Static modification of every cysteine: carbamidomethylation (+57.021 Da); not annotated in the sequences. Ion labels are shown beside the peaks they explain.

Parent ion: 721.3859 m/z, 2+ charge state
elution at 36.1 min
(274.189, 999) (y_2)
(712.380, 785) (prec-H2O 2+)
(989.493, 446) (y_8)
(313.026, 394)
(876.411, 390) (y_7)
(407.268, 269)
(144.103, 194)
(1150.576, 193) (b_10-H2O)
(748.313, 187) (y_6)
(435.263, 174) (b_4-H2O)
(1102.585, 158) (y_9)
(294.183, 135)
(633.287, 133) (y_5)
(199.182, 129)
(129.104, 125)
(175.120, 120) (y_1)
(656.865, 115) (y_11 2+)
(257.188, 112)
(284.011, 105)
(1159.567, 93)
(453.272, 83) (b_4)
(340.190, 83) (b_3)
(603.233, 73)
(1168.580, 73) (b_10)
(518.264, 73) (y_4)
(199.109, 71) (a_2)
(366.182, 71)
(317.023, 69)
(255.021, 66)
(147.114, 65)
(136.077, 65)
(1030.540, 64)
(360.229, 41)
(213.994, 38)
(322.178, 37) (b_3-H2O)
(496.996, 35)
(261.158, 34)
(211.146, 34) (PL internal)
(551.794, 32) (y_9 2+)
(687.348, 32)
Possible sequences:
#1 EPLIIKDDEDVR (firm, 99%)
Molecular formula: C62H104N16O23 | Error: +7.8 ppm | Share of listed intensity explained: 65% | Precursor neutral mass: 1440.757 Da

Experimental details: Species: Homo sapiens. Fragmentation was carried out by HCD.